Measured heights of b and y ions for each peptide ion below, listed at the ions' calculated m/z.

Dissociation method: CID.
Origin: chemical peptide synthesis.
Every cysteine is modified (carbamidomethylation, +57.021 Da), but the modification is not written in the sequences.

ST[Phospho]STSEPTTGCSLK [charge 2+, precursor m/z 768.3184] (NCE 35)
347.229 20 <y3>
457.133 20 <b4>
507.260 20 <y4>
540.255 40 <y10^2+>
564.281 130 <y5>
634.295 20 <y12^2+>
665.329 70 <y6>
673.208 90 <b6>
724.802 20 <y13^2+>
863.429 999 <y8>
972.356 10 <b9>
992.472 110 <y9>
1079.504 90 <y10>
1180.551 30 <y11>
1189.408 20 <b11>
1267.583 20 <y12>

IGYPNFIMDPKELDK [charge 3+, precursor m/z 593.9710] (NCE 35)
334.176 76 <b3>
365.211 239 <y6^2+>
375.224 11 <y3>
431.229 11 <b4>
488.244 33 <y8^2+>
504.266 98 <y4>
544.786 33 <y9^2+>
545.272 43 <b5>
618.321 22 <y10^2+>
632.361 22 <y5>
638.823 11 <b11^2+>
675.342 76 <y11^2+>
692.340 33 <b6>
703.345 54 <b12^2+>
723.869 945 <y12^2+>
729.414 87 <y6>
759.887 22 <b13^2+>
805.424 586 <b7>
817.400 65 <b14^2+>
833.911 999 <y14^2+>
844.441 33 <y7>
975.482 22 <y8>
1051.492 54 <b9>

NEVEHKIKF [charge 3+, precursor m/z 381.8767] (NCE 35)
166.086 34 <y1>
244.093 152 <b2>
268.184 17 <y4^2+>
294.181 17 <y2>
336.713 220 <y5^2+>
343.161 51 <b3>
401.235 68 <y6^2+>
407.265 34 <y3>
450.769 999 <y7^2+>
472.204 34 <b4>
489.772 34 <b8^2+>
515.290 356 <y8^2+>
535.360 51 <y4>

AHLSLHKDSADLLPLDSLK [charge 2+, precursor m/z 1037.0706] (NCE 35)
347.229 154 <y3>
462.256 77 <y4>
522.303 77 <b5>
530.780 38 <b10^2+>
575.340 38 <y5>
659.362 192 <b6>
672.393 960 <y6>
701.378 77 <b13^2+>
776.422 38 <y14^2+>
785.477 192 <y7>
787.457 230 <b7>
806.446 38 <b15^2+>
832.965 346 <y15^2+>
863.960 77 <b16^2+>
876.481 77 <y16^2+>
898.561 461 <y8>
902.484 154 <b8>
907.476 154 <b17^2+>
933.023 346 <y17^2+>
964.018 500 <b18^2+>
989.516 77 <b9>
1001.552 38 <y18^2+>
1013.588 115 <y9>
1060.553 38 <b10>
1084.625 115 <y10>
1171.657 269 <y11>
1175.580 346 <b11>
1286.684 307 <y12>
1288.664 269 <b12>
1401.749 999 <b13>
1414.779 230 <y13>
1551.838 230 <y14>
1611.885 38 <b15>
1726.912 154 <b16>
1751.954 77 <y16>

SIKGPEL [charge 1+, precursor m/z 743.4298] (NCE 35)
329.218 60 <b3>
358.197 80 <y3>
386.240 190 <b4>
415.219 270 <y4>
543.314 999 <y5>
612.335 180 <b6>
656.398 20 <y6>

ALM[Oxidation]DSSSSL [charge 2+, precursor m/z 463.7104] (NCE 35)
132.102 50 <y1>
185.128 50 <b2>
219.134 400 <y2>
306.166 400 <y3>
332.164 150 <b3>
393.198 749 <y4>
447.191 400 <b4>
480.230 100 <y5>
534.223 949 <b5>
595.257 200 <y6>
621.255 549 <b6>
708.287 350 <b7>
742.292 100 <y7>
795.319 999 <b8>

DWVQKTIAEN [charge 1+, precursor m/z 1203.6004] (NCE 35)
401.182 80 <b3>
529.241 80 <b4>
547.272 20 <y5>
657.336 130 <b5>
675.367 130 <y6>
758.383 350 <b6>
803.426 90 <y7>
871.467 519 <b7>
902.494 70 <y8>
942.504 380 <b8>
1071.547 999 <b9>
1088.573 490 <y9>

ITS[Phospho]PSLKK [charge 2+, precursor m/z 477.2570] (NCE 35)
147.113 100 <y1>
215.139 340 <b2>
238.166 10 <y4^2+>
275.208 110 <y2>
286.692 20 <y5^2+>
370.191 130 <y6^2+>
382.137 380 <b3>
388.292 60 <y3>
404.204 20 <b7^2+>
420.715 340 <y7^2+>
566.222 30 <b5>
572.377 999 <y5>
679.306 40 <b6>
739.375 679 <y6>
807.401 180 <b7>
840.423 270 <y7>

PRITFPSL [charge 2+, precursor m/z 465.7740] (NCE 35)
219.134 30 <y2>
254.161 40 <b2>
316.187 739 <y3>
356.711 340 <b6^2+>
367.245 20 <b3>
400.227 549 <b7^2+>
615.361 999 <b5>
677.387 10 <y6>
799.446 140 <b7>

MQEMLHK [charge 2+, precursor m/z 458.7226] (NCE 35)
147.113 40 <y1>
260.106 300 <b2>
284.172 70 <y2>
385.670 30 <b6^2+>
389.149 110 <b3>
393.202 150 <y6^2+>
397.256 70 <y3>
520.189 30 <b4>
528.296 170 <y4>
633.273 40 <b5>
657.339 999 <y5>
770.332 190 <b6>
785.397 220 <y6>

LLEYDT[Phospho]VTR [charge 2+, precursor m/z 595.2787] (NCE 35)
175.119 160 <y1>
227.175 719 <b2>
276.167 370 <y2>
278.628 30 <y4^2+>
336.142 719 <y5^2+>
356.218 310 <b3>
375.235 100 <y3>
417.673 70 <y6^2+>
482.195 470 <y7^2+>
519.281 190 <b4>
538.737 340 <y8^2+>
556.249 390 <y4>
634.308 100 <b5>
671.276 270 <y5>
815.322 40 <b6>
834.339 919 <y6>
914.391 50 <b7>
963.382 999 <y7>
1015.438 90 <b8>
1076.466 80 <y8>